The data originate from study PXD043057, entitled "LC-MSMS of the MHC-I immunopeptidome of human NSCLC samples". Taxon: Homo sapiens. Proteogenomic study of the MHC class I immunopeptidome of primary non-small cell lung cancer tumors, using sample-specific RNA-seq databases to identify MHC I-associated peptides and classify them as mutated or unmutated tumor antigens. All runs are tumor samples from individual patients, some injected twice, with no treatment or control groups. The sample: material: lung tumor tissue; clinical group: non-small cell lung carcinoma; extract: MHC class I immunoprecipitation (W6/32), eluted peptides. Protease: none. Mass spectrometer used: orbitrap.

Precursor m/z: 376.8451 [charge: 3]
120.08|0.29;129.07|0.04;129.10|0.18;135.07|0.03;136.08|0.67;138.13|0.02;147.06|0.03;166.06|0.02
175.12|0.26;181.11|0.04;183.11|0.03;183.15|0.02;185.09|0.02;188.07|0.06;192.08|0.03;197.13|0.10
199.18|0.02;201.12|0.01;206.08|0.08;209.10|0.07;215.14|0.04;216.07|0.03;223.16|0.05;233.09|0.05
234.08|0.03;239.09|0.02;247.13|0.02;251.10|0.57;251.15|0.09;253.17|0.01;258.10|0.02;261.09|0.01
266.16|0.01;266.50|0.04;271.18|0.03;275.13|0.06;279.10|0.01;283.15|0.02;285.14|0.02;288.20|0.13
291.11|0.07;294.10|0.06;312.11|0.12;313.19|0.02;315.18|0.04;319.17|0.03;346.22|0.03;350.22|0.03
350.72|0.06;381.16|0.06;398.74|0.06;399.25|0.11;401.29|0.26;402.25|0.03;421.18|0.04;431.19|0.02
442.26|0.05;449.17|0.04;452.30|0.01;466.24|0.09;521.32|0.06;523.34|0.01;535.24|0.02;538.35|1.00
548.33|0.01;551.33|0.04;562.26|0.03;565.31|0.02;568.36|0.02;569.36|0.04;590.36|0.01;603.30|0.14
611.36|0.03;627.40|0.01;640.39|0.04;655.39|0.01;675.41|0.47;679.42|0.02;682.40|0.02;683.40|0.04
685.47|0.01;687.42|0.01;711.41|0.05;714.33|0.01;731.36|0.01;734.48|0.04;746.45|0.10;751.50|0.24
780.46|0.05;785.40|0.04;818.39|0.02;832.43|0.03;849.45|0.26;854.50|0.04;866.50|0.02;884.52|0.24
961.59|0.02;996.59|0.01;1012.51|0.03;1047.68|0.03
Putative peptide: FYSQHFSGR
Est. probability: 99%
Mods: none
Monoisotopic mass: 1127.5148 Da
Precursor error: -1.2 ppm
Species: Homo sapiens
Order not fixed by the main ion series: F1-Y2, S7-G8
Fragment ions:
F immonium 120.08
Y immonium 136.08
y1 175.12
a2 283.15
y3 319.17
y4 466.24
y5 603.30
y6-NH3 714.33
y6 731.36
y7 818.39